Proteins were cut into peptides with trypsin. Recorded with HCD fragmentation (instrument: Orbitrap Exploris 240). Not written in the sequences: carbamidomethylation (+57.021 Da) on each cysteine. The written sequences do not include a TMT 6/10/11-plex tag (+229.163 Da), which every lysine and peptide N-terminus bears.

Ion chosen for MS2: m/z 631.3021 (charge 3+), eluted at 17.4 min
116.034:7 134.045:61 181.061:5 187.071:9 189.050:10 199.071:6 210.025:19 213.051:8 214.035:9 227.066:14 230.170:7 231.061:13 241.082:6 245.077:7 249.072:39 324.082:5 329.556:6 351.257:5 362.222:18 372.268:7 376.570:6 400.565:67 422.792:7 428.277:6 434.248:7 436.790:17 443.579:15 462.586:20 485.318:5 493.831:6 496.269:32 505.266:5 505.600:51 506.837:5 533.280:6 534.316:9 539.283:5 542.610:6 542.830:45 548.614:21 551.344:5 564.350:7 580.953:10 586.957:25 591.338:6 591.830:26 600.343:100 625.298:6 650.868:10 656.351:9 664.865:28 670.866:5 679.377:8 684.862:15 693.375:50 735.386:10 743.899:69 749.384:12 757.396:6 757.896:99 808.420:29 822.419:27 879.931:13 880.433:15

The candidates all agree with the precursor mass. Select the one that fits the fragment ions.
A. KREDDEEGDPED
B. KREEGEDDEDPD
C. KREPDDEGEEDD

C, i.e. KREPDDEGEEDD. Matching b and y ions: 4 for A, 4 for B and 12 for C.

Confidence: very high
Marked peaks:
* 116.03 = y1-18
* 134.05 = y1
* 187.07 = internal-EG
* 227.07 = internal-DE-18
* 230.17 = tag ion
* 231.06 = y2-18
* 245.08 = internal-DE
* 249.07 = y2
* 372.27 = b2^2
* 428.28 = b3-17^2
* 436.79 = b3^2
* 485.32 = b4^2
* 534.32 = b5-17^2
* 542.83 = b5^2
* 591.34 = b6-18^2
* 591.83 = b6-17^2
* 600.34 = b6^2
* 625.30 = parent-18^3
* 656.35 = b7-17^2
* 664.87 = b7^2
* 684.86 = b8-17^2
* 693.38 = b8^2
* 749.38 = b9-17^2
* 757.90 = b9^2
* 822.42 = b10^2
* 879.93 = b11^2
* 880.43 = b11^2 13C